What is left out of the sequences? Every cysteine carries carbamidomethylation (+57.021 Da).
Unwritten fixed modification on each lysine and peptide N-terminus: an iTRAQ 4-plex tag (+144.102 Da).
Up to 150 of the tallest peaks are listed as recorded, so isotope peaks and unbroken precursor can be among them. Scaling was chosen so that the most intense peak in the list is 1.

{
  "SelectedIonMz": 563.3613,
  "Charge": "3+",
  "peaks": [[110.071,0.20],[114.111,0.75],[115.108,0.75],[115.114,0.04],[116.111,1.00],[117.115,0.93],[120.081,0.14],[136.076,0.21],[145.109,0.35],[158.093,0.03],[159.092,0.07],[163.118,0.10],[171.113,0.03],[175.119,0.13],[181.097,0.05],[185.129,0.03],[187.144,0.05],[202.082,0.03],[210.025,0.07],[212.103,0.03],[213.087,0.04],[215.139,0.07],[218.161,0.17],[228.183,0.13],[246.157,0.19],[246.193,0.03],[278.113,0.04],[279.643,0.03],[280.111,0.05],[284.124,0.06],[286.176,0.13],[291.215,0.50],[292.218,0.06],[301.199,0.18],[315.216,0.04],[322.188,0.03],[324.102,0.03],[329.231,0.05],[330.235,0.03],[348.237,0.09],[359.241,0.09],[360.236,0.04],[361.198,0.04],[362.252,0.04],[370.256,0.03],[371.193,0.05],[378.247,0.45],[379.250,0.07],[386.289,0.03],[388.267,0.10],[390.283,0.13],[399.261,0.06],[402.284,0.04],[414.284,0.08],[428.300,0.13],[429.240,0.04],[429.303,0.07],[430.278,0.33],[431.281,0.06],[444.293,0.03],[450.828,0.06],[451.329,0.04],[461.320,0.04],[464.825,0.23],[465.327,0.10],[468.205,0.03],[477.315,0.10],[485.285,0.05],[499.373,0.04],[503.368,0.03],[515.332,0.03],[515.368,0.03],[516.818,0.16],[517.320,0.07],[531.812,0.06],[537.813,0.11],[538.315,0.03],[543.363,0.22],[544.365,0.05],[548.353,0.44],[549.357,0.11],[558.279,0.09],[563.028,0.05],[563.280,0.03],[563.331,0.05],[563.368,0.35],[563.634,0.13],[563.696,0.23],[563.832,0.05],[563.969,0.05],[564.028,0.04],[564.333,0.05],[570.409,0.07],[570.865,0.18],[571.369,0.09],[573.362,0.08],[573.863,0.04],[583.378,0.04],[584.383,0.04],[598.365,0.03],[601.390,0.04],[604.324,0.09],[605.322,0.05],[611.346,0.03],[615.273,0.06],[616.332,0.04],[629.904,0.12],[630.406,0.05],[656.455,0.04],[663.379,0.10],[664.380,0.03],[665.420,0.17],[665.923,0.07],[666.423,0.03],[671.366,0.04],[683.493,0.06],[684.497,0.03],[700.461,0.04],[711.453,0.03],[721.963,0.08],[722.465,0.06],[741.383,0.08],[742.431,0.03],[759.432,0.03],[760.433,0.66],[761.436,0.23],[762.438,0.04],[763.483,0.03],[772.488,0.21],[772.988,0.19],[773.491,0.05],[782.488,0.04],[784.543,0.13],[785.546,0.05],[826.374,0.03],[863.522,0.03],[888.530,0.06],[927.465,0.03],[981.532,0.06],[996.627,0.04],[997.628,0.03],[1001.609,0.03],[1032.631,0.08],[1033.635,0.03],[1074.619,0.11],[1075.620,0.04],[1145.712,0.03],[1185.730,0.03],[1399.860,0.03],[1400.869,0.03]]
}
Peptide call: TLALIKPDAVSK - 99%
Error: +0.7 ppm | Cleavages seen: 11 of 11 | Neutral mass: 1687.062 Da
Labelled peaks: 291.215 is y1, 378.247 is y2, 477.315 is y3, 548.353 is y4, 663.379 is y5, 760.433 is y6, 1032.631 is y7, 516.818 is y7²⁺, 1145.712 is y8, 573.362 is y8²⁺, 629.904 is y9²⁺, 665.420 is y10²⁺, 721.963 is y11²⁺, 246.157 is b1, 359.241 is b2, 430.278 is b3, 543.363 is b4, 464.825 is b6²⁺, 570.865 is b8²⁺, 360.236 is y2-H2O, 218.161 is a1, 402.284 is a3, 515.368 is a4, 171.113 is internal-AV, 185.129 is internal-LA, 213.087 is internal-PD, 284.124 is internal-PDA, 370.256 is internal-KP, 386.289 is internal-IK, 485.285 is internal-KPD, 499.373 is internal-LIK, 570.409 is internal-ALIK, 598.365 is internal-IKPD, 145.109 is tag ion, 114.111 is reporter ion, 115.108 is reporter ion, 115.114 is reporter ion, 116.111 is reporter ion, 117.115 is reporter ion, 292.218 is y1 isotope, 379.250 is y2 isotope, 431.281 is b3 isotope, 465.327 is b6²⁺ isotope, 517.320 is y7²⁺ isotope, 544.365 is b4 isotope, 549.357 is y4 isotope, 571.369 is b8²⁺ isotope, 573.863 is y8²⁺ isotope, 630.406 is y9²⁺ isotope, 664.380 is y5 isotope, 665.923 is y10²⁺ isotope, 666.423 is y10²⁺ 2nd isotope, 722.465 is y11²⁺ isotope, 761.436 is y6 isotope, 762.438 is y6 2nd isotope, 1033.635 is y7 isotope

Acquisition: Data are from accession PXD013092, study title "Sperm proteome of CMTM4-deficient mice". Sampled organism(s): Mus musculus. Pooled sperm proteins reduced with DTT, alkylated with iodoacetamide, trypsin digested overnight, iTRAQ labelled; analysed on a Q Exactive. Experimental condition: material: sperm; itraq mix: Cmtm4 knockout and wild type. Digestion was done with trypsin. Measured on Q Exactive.